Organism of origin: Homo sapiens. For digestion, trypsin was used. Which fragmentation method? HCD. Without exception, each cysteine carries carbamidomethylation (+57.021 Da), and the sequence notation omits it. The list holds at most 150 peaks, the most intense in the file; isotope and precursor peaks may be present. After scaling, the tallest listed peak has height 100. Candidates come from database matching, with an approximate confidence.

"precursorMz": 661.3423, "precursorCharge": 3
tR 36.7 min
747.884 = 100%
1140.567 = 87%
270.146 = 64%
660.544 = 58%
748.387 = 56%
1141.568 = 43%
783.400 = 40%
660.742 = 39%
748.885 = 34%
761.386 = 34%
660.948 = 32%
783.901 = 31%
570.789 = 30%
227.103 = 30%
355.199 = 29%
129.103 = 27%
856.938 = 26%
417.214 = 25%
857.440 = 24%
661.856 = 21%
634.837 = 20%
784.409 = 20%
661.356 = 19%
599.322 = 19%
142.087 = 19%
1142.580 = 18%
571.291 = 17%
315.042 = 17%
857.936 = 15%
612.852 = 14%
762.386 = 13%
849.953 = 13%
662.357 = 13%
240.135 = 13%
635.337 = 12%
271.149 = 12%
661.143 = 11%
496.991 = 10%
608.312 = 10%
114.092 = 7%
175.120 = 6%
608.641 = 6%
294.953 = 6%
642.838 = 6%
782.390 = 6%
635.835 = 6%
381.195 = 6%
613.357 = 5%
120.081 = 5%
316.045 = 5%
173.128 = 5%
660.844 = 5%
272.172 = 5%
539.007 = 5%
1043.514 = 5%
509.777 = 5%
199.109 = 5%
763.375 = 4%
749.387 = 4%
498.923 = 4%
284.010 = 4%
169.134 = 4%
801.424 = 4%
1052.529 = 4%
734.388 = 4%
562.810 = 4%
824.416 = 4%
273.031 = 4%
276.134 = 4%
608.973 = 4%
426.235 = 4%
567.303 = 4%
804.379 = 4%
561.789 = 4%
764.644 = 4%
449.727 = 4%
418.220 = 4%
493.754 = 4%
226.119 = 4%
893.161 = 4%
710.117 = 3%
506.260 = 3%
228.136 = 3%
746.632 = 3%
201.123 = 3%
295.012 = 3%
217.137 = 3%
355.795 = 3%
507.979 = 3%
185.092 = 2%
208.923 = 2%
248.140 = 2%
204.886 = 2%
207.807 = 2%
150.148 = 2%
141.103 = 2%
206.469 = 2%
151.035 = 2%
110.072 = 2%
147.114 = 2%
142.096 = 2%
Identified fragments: 175.120: y1 +R, 506.260: y4 +ETT, 761.386: y7 +PSA, 381.195: y7++, 493.754: y9++ +PQ, 1043.514: y10 +G, 1140.567: y11 +P, 570.789: y11++, 634.837: y12++ +K, 747.884: y14++ +PE, 783.400: y15++ +A, 856.938: y16++ +F, 142.087: b1 +[Acetyl]-V, 270.146: b2 +Q, 417.214: b3 +F, 561.789: y11-H2O++, 114.092: a1, 185.092: internal PS, 199.109: internal PE-CO, 226.119: internal PQ, 227.103: internal PE, 248.140: internal QF-CO, 276.134: internal QF, 355.199: internal PEK, 426.235: internal APEK, 120.081: immonium F, 271.149: b2 iso1, 418.220: b3 iso1, 571.291: y11++ iso1, 635.337: y12++ iso1, 635.835: y12++ iso2, 748.387: y14++ iso1, 748.885: y14++ iso2, 749.387: y14++ iso3, 762.386: y7 iso1, 783.901: y15++ iso1, 784.409: y15++ iso2, 857.440: y16++ iso1, 857.936: y16++ iso2, 1141.568: y11 iso1, 1142.580: y11 iso2
Ranked matches:
* [Acetyl]-VQFAPEKPGPQPSAETTR (confidence 0.99)
Modified residues: acetylation on the N-terminus; Formula: C87H136N24O29; Calculated monoisotopic mass: 1980.9905 Da; Matched intensity: 64%; Cleavages seen: 11 of 17; Protein match: Beta-arrestin-2 (ARRB2, P32121); Position in protein: 172-189; Precursor neutral mass: 1981.005 Da; Stretches of unproven order: P5-E6, P10-Q11, P12-A14, E15-T17